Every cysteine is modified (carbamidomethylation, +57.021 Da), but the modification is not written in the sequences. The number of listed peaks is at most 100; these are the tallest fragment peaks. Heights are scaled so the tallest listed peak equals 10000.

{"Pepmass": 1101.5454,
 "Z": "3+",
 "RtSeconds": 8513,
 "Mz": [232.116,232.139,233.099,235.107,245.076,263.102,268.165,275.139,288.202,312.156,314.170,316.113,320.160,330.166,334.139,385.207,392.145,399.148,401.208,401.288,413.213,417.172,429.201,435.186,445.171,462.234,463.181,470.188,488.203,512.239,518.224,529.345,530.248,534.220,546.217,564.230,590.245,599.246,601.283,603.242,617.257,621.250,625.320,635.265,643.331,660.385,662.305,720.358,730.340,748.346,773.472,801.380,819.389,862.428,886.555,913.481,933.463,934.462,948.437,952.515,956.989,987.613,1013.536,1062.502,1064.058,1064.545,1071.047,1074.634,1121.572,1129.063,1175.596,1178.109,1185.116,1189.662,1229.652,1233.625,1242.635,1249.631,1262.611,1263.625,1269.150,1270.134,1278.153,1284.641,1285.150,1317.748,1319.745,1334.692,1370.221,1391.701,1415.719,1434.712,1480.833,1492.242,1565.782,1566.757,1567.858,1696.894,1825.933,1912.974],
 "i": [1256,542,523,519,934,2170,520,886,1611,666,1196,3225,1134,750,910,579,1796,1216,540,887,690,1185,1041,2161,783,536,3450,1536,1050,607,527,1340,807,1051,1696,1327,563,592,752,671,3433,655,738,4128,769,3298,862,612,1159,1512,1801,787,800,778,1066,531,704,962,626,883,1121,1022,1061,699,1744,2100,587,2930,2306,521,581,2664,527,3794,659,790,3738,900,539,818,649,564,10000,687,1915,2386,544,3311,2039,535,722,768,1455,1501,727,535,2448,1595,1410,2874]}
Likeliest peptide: TAFDEAIAELDTLSEESYKDSTLIMQLLR
Estimated confidence: almost certain
Elemental formula: C144H232N34O52S
Monoisotopic mass: 3301.6276 Da
Explained intensity: 74%
From protein: 14-3-3 protein zeta/delta (YWHAZ, P63104)
Precursor neutral mass: 3301.614 Da
Assignments: 235.107 = internal FD-CO, 245.076 = internal DE, 263.102 = internal FD, 288.202 = y2, 312.156 = internal LDT-H2O, 314.170 = internal EAI, 316.113 = internal DEA, 320.160 = b3, 330.166 = internal LDT, 334.139 = internal AFD, 385.207 = internal EAIA, 392.145 = internal FDE, 401.288 = y3, 417.172 = b4-H2O, 429.201 = internal DEAI, 435.186 = b4, 463.181 = internal AFDE, 529.345 = y4, 546.217 = b5-H2O, 564.230 = b5, 617.257 = b6-H2O, 635.265 = b6, 660.385 = y5, 720.358 = a7, 730.340 = b7-H2O, 748.346 = b7, 773.472 = y6, 801.380 = b8-H2O, 819.389 = b8, 886.555 = y7, 913.481 = y15++, 948.437 = b9, 956.989 = y16++, 987.613 = y8, 1013.536 = y17++, 1064.058 = y18++, 1074.634 = y9, 1121.572 = y19++, 1178.109 = y20++, 1189.662 = y10, 1233.625 = y21-H2O++, 1242.635 = y21++, 1269.150 = y22-H2O++, 1278.153 = y22++, 1317.748 = y11, 1334.692 = y23++, 1370.221 = y24++, 1434.712 = y25++, 1480.833 = y12, 1492.242 = y26++, 1565.782 = y27++, 1567.858 = y13, 1696.894 = y14, 1825.933 = y15, 1912.974 = y16

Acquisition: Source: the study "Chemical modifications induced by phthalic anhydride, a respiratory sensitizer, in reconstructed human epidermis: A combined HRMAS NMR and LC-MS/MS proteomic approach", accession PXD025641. The origin of the sample is Homo sapiens. For digestion, trypsin was used. Measurements were performed with Q Exactive HF as the instrument.